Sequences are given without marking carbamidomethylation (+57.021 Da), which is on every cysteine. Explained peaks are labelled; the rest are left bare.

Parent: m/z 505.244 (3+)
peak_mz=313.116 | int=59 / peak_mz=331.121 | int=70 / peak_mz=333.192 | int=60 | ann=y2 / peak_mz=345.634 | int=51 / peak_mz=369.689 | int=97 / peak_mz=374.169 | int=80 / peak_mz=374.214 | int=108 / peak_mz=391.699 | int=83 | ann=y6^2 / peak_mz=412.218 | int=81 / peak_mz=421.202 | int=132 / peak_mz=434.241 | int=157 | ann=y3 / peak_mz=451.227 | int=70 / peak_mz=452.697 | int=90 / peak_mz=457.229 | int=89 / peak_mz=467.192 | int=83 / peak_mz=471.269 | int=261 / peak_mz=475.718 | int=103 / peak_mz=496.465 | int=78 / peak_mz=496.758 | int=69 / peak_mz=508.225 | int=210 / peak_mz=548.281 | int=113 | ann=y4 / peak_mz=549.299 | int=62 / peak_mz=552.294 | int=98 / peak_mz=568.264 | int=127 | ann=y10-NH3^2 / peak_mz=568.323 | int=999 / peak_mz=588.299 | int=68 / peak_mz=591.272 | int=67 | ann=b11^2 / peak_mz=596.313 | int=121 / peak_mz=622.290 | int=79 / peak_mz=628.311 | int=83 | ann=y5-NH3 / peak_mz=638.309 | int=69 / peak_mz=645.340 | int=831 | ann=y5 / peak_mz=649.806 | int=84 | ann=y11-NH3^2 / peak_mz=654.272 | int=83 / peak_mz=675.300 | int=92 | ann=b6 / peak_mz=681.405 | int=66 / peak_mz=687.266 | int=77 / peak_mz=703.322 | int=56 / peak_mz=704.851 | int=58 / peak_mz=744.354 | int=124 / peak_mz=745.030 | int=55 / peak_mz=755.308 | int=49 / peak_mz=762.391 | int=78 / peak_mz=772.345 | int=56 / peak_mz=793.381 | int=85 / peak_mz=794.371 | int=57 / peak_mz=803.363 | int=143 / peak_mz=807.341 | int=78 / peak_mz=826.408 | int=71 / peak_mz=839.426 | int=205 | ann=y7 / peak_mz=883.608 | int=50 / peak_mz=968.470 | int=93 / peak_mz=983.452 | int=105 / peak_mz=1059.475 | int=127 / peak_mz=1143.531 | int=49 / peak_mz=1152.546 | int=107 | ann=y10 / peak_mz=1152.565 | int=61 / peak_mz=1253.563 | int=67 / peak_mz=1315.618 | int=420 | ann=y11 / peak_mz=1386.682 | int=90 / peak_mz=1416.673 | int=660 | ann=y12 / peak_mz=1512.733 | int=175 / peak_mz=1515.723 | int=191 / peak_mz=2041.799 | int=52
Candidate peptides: {"PTYGQQGHPNTWK": "99%"}
Modified residues: none
Chemical formula: C68H96N20O20
Backbone bonds with an ion: 9 of 12
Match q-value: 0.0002
From protein: Lipoma-preferred partner (LPP, Q93052)
Location: 315-327
Organism: Homo sapiens
Peptide ends: one end was not made by the enzyme
Residues whose order the peaks leave open: G4-Q6, W12-K13

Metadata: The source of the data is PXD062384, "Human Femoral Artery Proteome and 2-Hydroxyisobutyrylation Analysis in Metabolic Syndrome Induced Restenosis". This sample is of Homo sapiens origin. Protease for the digest: trypsin. For these measurements the instrument was timsTOF Pro. Fragment m/z values are singly charged equivalents where a charge could be assigned, and as recorded otherwise.